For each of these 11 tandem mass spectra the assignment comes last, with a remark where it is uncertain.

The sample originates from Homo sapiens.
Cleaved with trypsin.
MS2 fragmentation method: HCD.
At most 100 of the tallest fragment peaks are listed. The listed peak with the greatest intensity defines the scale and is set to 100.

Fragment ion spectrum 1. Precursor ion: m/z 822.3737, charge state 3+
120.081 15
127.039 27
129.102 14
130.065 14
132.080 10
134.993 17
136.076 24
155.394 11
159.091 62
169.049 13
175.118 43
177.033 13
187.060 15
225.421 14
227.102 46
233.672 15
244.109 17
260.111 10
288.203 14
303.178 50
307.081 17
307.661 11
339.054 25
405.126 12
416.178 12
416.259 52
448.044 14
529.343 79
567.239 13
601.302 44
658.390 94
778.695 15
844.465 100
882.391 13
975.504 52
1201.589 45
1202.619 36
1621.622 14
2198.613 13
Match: GWTGQESLSDSDPEMWELLQR at M+1 - good, 90%
Marked peaks:
| m/z | ion |
|---|---|
| 844.465 | y6 |
| 658.390 | y5 |
| 529.343 | y4 |
| 159.091 | imm(W) |
| 975.504 | y7 |
| 416.259 | y3 |
| 303.178 | y2 |
| 227.102 | int(PE) |
| 1201.589 | y9 |
| 601.302 | y9++ |
| 175.118 | y1 |
| 244.109 | b2 |
| 416.178 | int(TGQE) |
| 405.126 | int(SDSD) |

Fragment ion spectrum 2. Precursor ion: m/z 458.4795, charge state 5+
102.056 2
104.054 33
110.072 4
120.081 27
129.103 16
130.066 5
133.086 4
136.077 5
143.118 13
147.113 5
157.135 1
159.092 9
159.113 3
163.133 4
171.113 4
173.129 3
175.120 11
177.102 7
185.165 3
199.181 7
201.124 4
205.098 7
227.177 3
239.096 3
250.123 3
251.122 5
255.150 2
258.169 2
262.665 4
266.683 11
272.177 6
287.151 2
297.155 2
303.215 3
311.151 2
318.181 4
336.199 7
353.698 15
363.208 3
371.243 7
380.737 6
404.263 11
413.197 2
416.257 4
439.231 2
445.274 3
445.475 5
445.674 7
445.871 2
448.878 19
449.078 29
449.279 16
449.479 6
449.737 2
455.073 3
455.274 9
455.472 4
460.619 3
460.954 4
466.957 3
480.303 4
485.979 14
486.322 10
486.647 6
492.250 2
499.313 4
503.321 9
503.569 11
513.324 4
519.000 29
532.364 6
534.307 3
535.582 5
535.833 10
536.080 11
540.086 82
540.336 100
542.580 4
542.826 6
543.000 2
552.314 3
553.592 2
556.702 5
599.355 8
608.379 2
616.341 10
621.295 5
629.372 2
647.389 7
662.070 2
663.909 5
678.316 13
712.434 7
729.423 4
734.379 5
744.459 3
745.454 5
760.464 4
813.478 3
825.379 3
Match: MFRWLVLRINKALDKTKR - firm, 99%
Marked peaks:
| m/z | ion |
|---|---|
| 104.054 | imm(M) |
| 519.000 | y13+++ |
| 120.081 | imm(F) |
| 485.979 | y12+++ |
| 175.120 | y1 |
| 404.263 | y3 |
| 266.683 | y4++ |
| 159.092 | imm(W) |
| 599.355 | b9-H2O++ |
| 647.389 | y5 |
| 532.364 | y4 |
| 380.737 | y6++ |
| 251.122 | a2 |
| 556.702 | y14+++ |
| 621.295 | b4 |
| 734.379 | b5 |
| 416.257 | y7++ |
| 729.423 | b11++ |
| 760.464 | y6 |
| 480.303 | y8++ |
| 303.215 | y2 |
| 455.073 | prec-NH3^5 |
| 813.478 | y7-H2O |
| 629.372 | y5-H2O |
| 258.169 | y4-NH3++ |
| 311.151 | b4++ |

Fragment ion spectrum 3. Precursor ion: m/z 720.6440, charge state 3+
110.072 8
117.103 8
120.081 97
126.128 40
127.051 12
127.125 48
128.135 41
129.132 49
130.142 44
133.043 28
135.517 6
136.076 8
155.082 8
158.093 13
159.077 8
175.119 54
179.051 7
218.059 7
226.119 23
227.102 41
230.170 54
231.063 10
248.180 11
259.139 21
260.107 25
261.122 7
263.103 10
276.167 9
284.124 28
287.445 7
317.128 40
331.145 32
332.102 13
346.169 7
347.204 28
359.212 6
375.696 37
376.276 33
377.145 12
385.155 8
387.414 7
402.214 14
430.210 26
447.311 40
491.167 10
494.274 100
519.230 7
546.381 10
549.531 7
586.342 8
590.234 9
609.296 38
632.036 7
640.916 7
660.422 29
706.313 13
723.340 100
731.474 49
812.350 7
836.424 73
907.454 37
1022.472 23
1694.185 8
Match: VC[Carbamidomethyl]GLC[Carbamidomethyl]GNFDDN[Deamidated]AINDFATR - good, 85% or VC[Carbamidomethyl]GLC[Carbamidomethyl]GN[Deamidated]FDDNAINDFATR - speculative, 10%
Marked peaks for the leading candidate:
| m/z | ion |
|---|---|
| 494.274 | y4 |
| 723.340 | y6 |
| 120.081 | imm(F) |
| 836.424 | y7 |
| 175.119 | y1 |
| 317.128 | b3 |
| 609.296 | y5 |
| 907.454 | y8 |
| 331.145 | int(C[Carbamidomethyl]GL) |
| 347.204 | y3 |
| 133.043 | imm(C(cam)) |
| 430.210 | b4 |
| 260.107 | b2 |
| 1022.472 | y9 |
| 259.139 | y2-NH3 |
| 402.214 | a4 |
| 706.313 | y6-NH3 |
| 158.093 | y1-NH3 |
| 332.102 | int(C[Carbamidomethyl]GN) |
| 377.145 | int(NFD) |
| 263.103 | int(FD) |
| 231.063 | int(DD) |
| 590.234 | b5 |
| 276.167 | y2 |
| 218.059 | int(C[Carbamidomethyl]G) |

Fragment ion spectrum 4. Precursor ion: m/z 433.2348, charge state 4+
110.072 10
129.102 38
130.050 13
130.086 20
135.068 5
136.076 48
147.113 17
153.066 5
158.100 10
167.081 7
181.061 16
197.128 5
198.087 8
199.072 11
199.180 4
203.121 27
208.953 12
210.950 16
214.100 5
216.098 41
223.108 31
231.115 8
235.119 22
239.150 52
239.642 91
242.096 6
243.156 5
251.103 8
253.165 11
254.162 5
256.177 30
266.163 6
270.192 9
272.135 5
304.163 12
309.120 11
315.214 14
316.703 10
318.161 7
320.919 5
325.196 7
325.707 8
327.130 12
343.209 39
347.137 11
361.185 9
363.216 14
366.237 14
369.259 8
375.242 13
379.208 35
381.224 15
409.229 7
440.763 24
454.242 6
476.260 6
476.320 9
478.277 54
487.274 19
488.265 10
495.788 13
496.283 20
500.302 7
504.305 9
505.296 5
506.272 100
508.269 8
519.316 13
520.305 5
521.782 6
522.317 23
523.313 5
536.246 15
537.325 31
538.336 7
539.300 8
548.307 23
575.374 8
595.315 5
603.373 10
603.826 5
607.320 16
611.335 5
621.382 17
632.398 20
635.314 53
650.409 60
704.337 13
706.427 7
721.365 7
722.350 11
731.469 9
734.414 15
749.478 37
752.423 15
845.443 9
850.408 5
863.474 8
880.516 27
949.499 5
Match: VRSYESQMVIRPHK - firm, 99%
Marked peaks:
| m/z | ion |
|---|---|
| 506.272 | b4 |
| 650.409 | y5 |
| 478.277 | a4 |
| 635.314 | b5 |
| 239.150 | b2-NH3 |
| 136.076 | imm(Y) |
| 216.098 | int(SQ) |
| 343.209 | b3 |
| 129.102 | y1-H2O |
| 749.478 | y6 |
| 223.108 | int(SY-CO) |
| 537.325 | y4 |
| 256.177 | b2 |
| 203.121 | int(MV-CO) |
| 880.516 | y7 |
| 440.763 | y7++ |
| 548.307 | y9++ |
| 235.119 | int(PH) |
| 130.086 | y1-NH3 |
| 496.283 | y8-NH3++ |
| 147.113 | y1 |
| 607.320 | a5 |
| 381.224 | y3 |
| 536.246 | int(RSYE) |
| 363.216 | y3-H2O |
| 315.214 | a3 |
| 704.337 | b6-H2O |
| 519.316 | y4-H2O |
| 375.242 | y6++ |
| 722.350 | b6 |
| 347.137 | int(SQM) |
| 110.072 | imm(H) |
| 488.265 | b4-H2O |
| 504.305 | int(IRPH) |
| 270.192 | int(IR) |
| 198.087 | int(SQ-H2O) |
| 231.115 | int(MV) |
| 539.300 | y9-H2O++ |
| 251.103 | int(SY) |
| 369.259 | int(VIR) |
| 325.707 | y5++ |
| 325.196 | b3-H2O |
| 318.161 | b5++ |
| 500.302 | int(MVIR) |
| 266.163 | y2-H2O |
| 603.826 | y10-H2O++ |
| 254.162 | int(RP) |
| 850.408 | b7 |

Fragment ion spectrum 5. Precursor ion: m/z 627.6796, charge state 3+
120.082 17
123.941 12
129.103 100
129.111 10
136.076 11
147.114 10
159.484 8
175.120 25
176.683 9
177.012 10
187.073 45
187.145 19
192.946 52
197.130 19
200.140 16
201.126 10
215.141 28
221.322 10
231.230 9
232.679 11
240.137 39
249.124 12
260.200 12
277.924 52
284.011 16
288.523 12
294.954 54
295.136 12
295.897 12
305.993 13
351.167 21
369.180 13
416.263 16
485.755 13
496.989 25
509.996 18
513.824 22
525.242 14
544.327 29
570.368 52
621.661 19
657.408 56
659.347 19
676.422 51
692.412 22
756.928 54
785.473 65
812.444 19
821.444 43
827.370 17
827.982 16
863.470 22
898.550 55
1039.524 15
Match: [Gln->pyro-Glu]-QKEEEDLKLQLQLQR - firm, 99%
Marked peaks:
| m/z | ion |
|---|---|
| 785.473 | y6 |
| 657.408 | y5 |
| 898.550 | y7 |
| 756.928 | y12++ |
| 570.368 | y9++ |
| 821.444 | y13++ |
| 240.137 | b2 |
| 544.327 | y4 |
| 175.120 | y1 |
| 692.412 | y11++ |
| 513.824 | y8++ |
| 351.167 | b3-H2O |
| 621.661 | prec-H2O+++ |
| 812.444 | y13-H2O++ |
| 416.263 | y3 |
| 369.180 | b3 |

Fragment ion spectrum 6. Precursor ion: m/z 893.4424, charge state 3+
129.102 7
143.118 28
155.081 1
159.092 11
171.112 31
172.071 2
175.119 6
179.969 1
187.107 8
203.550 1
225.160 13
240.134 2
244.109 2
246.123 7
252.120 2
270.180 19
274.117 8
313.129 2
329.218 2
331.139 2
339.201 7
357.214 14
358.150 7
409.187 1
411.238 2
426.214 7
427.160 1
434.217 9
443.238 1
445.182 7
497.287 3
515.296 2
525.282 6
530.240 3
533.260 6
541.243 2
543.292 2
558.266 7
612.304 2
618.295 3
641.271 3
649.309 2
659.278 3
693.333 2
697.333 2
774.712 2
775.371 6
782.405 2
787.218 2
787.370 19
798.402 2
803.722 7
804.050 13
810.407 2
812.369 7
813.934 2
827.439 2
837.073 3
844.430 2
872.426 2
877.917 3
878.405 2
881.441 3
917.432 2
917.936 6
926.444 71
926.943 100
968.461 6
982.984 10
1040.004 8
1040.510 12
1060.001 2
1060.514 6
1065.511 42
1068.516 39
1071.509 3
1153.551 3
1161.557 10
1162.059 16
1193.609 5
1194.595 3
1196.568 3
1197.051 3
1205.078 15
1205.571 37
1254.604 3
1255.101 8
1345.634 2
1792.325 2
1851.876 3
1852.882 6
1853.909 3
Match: GLVSWGNIPC[Carbamidomethyl]GSKEKPGVYTNVC[Carbamidomethyl]R - firm, 99%
Marked peaks:
| m/z | ion |
|---|---|
| 926.943 | y16++ isotope |
| 926.444 | y16++ |
| 1065.511 | y9 |
| 1068.516 | y19++ |
| 1205.571 | y21++ isotope |
| 171.112 | b2 |
| 143.118 | a2 |
| 270.180 | b3 |
| 1162.059 | y20++ isotope |
| 1205.078 | y21++ |
| 357.214 | b4 |
| 804.050 | y21+++ isotope |
| 1040.510 | y18++ isotope |
| 159.092 | imm(W) |
| 1161.557 | y20++ |
| 982.984 | y17++ |
| 434.217 | y3 |
| 1040.004 | y18++ |
| 187.107 | int(VS) |
| 274.117 | int(SW) |
| 1255.101 | y22++ isotope |
| 803.722 | y21+++ |
| 358.150 | int(WGN) |
| 339.201 | b4-H2O |
| 445.182 | int(SWGN) |
| 812.369 | y6 |
| 246.123 | int(SW-CO) |
| 968.461 | y8 |
| 525.282 | b5-H2O |
| 1852.882 | y16 isotope |
| 533.260 | y9++ |
| 917.936 | y16-NH3++ |
| 175.119 | y1 |
| 1193.609 | y10 |
| 877.917 | y15++ |
| 1254.604 | y22++ |
| 1851.876 | y16 |
| 1196.568 | y21-NH3++ |
| 659.278 | int(PC[Carbamidomethyl]GSKE) |
| 530.240 | int(PC[Carbamidomethyl]GSK) |
| 313.129 | int(SWG-H2O) |
| 827.439 | b8 |
| 1060.001 | y19-NH3++ |
| 649.309 | y5 |
| 810.407 | b8-NH3 |
| 172.071 | int(GN) |
| 798.402 | b15-H2O++ |
| 697.333 | b7-NH3 |
| 331.139 | int(SWG) |
| 917.432 | y16-H2O++ |
| 244.109 | int(WG) |
| 543.292 | b5 |
| 515.296 | a5 |
| 329.218 | a4 |
| 155.081 | int(PG) |

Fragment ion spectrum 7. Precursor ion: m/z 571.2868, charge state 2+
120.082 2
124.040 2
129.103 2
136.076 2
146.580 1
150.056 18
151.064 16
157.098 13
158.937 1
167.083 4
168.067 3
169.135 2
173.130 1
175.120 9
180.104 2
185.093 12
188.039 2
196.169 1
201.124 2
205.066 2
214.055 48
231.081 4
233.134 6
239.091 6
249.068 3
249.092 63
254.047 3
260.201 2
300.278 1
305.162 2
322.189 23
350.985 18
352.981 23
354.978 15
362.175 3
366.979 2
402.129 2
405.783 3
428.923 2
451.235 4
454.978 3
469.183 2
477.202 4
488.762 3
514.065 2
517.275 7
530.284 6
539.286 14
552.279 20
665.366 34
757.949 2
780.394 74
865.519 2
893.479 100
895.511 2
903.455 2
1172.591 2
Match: TM[Oxidation]IDLTEFR - firm, 99%
Marked peaks:
| m/z | ion |
|---|---|
| 893.479 | y7 |
| 780.394 | y6 |
| 249.092 | b2 |
| 665.366 | y5 |
| 322.189 | y2 |
| 552.279 | y4 |
| 539.286 | prec-CH4SO++ |
| 185.093 | b2-CH4SO |
| 175.120 | y1 |
| 477.202 | b4 |
| 231.081 | b2-H2O |
| 451.235 | y3 |
| 362.175 | b3 |
| 903.455 | b8-CH4SO |
| 120.082 | imm(F) |
| 305.162 | y2-NH3 |

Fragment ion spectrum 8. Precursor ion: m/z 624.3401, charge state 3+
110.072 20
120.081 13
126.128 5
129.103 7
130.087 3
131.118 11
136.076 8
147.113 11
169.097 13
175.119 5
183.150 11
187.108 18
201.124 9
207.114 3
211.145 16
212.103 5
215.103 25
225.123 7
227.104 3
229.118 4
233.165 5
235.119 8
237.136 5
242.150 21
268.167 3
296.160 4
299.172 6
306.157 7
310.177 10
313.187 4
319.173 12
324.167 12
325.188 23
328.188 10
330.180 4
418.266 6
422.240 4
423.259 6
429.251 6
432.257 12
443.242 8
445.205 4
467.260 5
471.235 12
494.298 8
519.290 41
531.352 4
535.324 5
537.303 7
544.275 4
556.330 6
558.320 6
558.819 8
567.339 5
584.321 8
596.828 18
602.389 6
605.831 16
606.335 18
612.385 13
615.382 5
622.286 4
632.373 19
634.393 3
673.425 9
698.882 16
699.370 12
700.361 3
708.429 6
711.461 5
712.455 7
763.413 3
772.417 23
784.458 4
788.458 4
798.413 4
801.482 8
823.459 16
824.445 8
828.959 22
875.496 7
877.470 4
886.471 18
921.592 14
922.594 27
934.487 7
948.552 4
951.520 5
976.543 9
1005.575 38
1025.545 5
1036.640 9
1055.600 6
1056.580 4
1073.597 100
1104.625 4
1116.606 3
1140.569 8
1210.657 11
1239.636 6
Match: VDLFSVHPTSGVISLSGR - firm, 99%
Marked peaks:
| m/z | ion |
|---|---|
| 1073.597 | y11 |
| 519.290 | y5 |
| 215.103 | b2 |
| 772.417 | y15++ |
| 828.959 | y16++ |
| 110.072 | imm(H) |
| 632.373 | y6 |
| 886.471 | y17++ |
| 187.108 | a2 |
| 606.335 | y12++ isotope |
| 596.828 | y12-H2O++ |
| 698.882 | y14++ |
| 605.831 | y12++ |
| 120.081 | imm(F) |
| 319.173 | y3 |
| 324.167 | int(SVH) |
| 471.235 | int(FSVH) |
| 432.257 | y4 |
| 1210.657 | y12 |
| 310.177 | b3-H2O |
| 328.188 | b3 |
| 976.543 | y10 |
| 201.124 | int(IS) |
| 235.119 | int(HP) |
| 1140.569 | b11 |
| 537.303 | y11++ |
| 875.496 | y9 |
| 306.157 | int(SVH-H2O) |
| 1239.636 | b12 |
| 429.251 | y9-H2O++ |
| 237.136 | int(VH) |
| 175.119 | y1 |
| 229.118 | int(DL) |
| 1056.580 | y11-NH3 |
| 788.458 | y8 |
| 544.275 | b5-H2O |
| 798.413 | b7 |
| 763.413 | y15-H2O++ |

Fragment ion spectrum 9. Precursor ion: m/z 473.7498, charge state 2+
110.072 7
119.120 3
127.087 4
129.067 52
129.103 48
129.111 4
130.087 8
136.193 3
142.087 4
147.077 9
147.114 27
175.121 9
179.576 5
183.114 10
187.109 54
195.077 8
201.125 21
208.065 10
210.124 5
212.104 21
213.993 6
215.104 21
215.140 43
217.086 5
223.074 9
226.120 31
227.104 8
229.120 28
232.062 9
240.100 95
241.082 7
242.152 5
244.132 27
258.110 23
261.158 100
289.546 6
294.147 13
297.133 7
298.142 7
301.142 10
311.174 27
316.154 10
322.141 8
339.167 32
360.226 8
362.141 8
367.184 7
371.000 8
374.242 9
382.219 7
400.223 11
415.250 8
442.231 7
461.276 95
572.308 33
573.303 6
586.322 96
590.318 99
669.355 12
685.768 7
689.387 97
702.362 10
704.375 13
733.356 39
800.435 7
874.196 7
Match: EQVESINK - firm, 99%
Marked peaks:
| m/z | ion |
|---|---|
| 261.158 | y2 |
| 590.318 | y5 |
| 689.387 | y6 |
| 240.100 | b2-H2O |
| 461.276 | y4 |
| 129.103 | y1-H2O |
| 572.308 | y5-H2O |
| 339.167 | b3-H2O |
| 229.120 | int(VE) |
| 244.132 | y2-NH3 |
| 147.114 | y1 |
| 258.110 | b2 |
| 201.125 | int(SI) |
| 400.223 | y7-H2O++ |
| 316.154 | int(VES) |
| 183.114 | int(SI-H2O) |
| 374.242 | y3 |
| 130.087 | y1-NH3 |
| 241.082 | b2-NH3 |
| 298.142 | int(VES-H2O) |

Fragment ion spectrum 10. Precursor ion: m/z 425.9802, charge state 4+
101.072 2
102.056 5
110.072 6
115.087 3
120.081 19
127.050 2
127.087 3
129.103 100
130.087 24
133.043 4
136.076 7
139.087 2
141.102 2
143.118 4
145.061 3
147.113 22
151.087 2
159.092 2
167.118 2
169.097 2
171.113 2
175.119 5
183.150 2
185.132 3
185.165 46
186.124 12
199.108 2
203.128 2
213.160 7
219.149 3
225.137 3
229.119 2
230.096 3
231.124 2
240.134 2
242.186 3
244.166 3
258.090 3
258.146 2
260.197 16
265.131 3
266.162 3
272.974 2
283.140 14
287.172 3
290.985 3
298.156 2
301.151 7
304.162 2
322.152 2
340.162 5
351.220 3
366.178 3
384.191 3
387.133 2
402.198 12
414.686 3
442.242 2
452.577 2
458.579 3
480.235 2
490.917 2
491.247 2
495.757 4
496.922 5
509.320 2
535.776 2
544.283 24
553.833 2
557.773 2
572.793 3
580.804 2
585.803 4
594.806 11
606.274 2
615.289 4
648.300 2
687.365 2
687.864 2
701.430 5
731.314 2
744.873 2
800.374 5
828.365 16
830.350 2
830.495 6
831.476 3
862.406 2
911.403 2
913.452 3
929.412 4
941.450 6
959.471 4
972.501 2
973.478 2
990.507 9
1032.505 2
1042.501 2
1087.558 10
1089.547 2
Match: LVN[Deamidated]GKTPC[Carbamidomethyl]EGRVELK - firm, 99%
Marked peaks:
| m/z | ion |
|---|---|
| 129.103 | y1-H2O |
| 185.165 | a2 |
| 544.283 | y9++ |
| 130.087 | y1-NH3 |
| 147.113 | y1 |
| 260.197 | y2 |
| 402.198 | int(N[Deamidated]GKT) |
| 594.806 | y10++ |
| 1087.558 | y9 |
| 990.507 | y8 |
| 213.160 | b2 |
| 301.151 | int(N[Deamidated]GK) |
| 701.430 | y6 |
| 102.056 | imm(E) |
| 496.922 | y13+++ |
| 495.757 | y8++ |
| 133.043 | imm(C(cam)) |
| 585.803 | y10-H2O++ |
| 351.220 | y6++ |
| 458.579 | y12+++ |
| 287.172 | int(GKT) |
| 242.186 | y2-H2O |
| 442.242 | int(EGRV) |
| 973.478 | y8-NH3 |
| 744.873 | y13++ |
| 687.864 | y12++ isotope |
| 687.365 | y12++ |
| 387.133 | int(PC[Carbamidomethyl]E) |
| 972.501 | y8-H2O |

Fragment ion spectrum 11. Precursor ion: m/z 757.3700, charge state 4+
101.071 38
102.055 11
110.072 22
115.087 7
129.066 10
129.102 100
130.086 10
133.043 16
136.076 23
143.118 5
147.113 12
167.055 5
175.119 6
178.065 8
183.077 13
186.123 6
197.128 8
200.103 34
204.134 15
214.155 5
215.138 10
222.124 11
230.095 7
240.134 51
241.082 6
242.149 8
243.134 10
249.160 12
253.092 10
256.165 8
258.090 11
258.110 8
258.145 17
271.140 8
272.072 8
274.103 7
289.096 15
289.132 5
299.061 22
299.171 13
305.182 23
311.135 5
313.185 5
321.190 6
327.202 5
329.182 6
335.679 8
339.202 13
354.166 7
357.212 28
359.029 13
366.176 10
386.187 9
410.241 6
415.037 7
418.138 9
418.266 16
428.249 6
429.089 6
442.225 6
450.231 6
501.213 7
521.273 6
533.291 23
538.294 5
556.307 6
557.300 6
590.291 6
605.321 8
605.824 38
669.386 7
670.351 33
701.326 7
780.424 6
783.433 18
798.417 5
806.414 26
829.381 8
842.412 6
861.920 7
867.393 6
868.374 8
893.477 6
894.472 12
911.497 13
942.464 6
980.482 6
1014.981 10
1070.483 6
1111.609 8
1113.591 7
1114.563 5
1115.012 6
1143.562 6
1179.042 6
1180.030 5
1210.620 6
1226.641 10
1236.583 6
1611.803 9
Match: EKVAQLEAQ[Deamidated]C[Carbamidomethyl]QEPC[Carbamidomethyl]KDTVQIHDITGK - fair, 80% or EKVAQLEAQC[Carbamidomethyl]Q[Deamidated]EPC[Carbamidomethyl]KDTVQIHDITGK - speculative, 15% or EKVAQLEAQC[Carbamidomethyl]QEPC[Carbamidomethyl]KDTVQIHDITGK at M+1 - speculative, 5%
Marked peaks for the leading candidate:
| m/z | ion |
|---|---|
| 129.102 | y1-H2O |
| 240.134 | b2-H2O |
| 101.071 | imm(Q) |
| 670.351 | y6 |
| 357.212 | b3 |
| 806.414 | y14++ |
| 533.291 | y5 |
| 305.182 | y3 |
| 110.072 | imm(H) |
| 783.433 | y7 |
| 258.145 | b2 |
| 133.043 | imm(C(cam)) |
| 418.266 | y4 |
| 204.134 | y2 |
| 911.497 | y8 |
| 299.171 | int(VAQ) |
| 339.202 | b3-H2O |
| 147.113 | y1 |
| 894.472 | y8-NH3 |
| 102.055 | a1 |
| 130.086 | y1-NH3 |
| 366.176 | int(IHD) |
| 1226.641 | y11 |
| 1014.981 | y17++ |
| 386.187 | int(PC[Carbamidomethyl]K) |
| 418.138 | int(Q[Deamidated]C[Carbamidomethyl]Q) |
| 1611.803 | y14 |
| 1111.609 | y10 |
| 335.679 | y6++ |
| 701.326 | int(PC[Carbamidomethyl]KDTV) |
| 501.213 | int(PC[Carbamidomethyl]KD) |
| 861.920 | y15-H2O++ |
| 669.386 | b6 |
| 186.123 | y2-H2O |
| 329.182 | int(TVQ) |
| 410.241 | b4-H2O |
| 780.424 | b7-H2O |
| 428.249 | b4 |
| 1070.483 | y18-H2O++ |
| 893.477 | y8-H2O |
| 442.225 | int(AQLE) |
| 1179.042 | b20++ |
| 556.307 | b5 |
| 1115.012 | y19++ |
| 313.185 | int(AQL) |
| 538.294 | b5-H2O |